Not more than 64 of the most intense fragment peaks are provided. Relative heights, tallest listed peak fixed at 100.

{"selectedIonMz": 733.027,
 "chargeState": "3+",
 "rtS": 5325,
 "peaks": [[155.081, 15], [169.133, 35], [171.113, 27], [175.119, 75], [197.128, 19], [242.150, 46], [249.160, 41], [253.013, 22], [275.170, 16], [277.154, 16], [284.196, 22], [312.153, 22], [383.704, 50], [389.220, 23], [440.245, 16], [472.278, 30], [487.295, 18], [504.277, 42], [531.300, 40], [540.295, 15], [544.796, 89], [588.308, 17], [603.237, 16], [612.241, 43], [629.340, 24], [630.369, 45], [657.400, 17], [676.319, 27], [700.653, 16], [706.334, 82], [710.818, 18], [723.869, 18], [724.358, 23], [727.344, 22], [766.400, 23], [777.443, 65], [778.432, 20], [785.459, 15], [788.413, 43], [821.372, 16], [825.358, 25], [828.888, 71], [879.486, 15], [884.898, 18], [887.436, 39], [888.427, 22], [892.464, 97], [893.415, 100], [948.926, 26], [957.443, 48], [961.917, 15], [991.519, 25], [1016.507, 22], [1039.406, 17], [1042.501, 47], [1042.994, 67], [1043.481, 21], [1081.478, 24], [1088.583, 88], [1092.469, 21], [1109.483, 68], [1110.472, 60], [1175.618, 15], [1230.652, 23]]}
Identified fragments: 169.133 = PV-CO internal, 171.113 = b2+, 175.119 = y1+, 197.128 = PV internal, 242.150 = LQ internal, 284.196 = b3+, 312.153 = PVD internal, 389.220 = y6++, 531.300 = y4+, 544.796 = y9++, 588.308 = y10++, 630.369 = y5+, 676.319 = y18+++, 727.344 = prec-NH3+++, 777.443 = y6+, 821.372 = b8+, 884.898 = y16-NH3++, 892.464 = y7+, 893.415 = y16++, 948.926 = y17-NH3++, 957.443 = y17++, 991.519 = y8+, 1042.501 = y19++, 1042.994 = y19++ iso1, 1088.583 = y9+, 1092.469 = b11-NH3+, 1109.483 = b11+, 1175.618 = y10+
Interpretation: LGLQEGSNNSSPVDFVNNKR with a sodium ion in place of a proton (+21.982 Da) (unlocalised) (90%)
Protein match: Sperm-associated antigen 5 (SPAG5, Q96R06) | Observed mass: 2196.059 Da

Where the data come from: Organisms in this study: Homo sapiens and Mus musculus. enzyme=trypsin. The mass spectrometer was Q Exactive.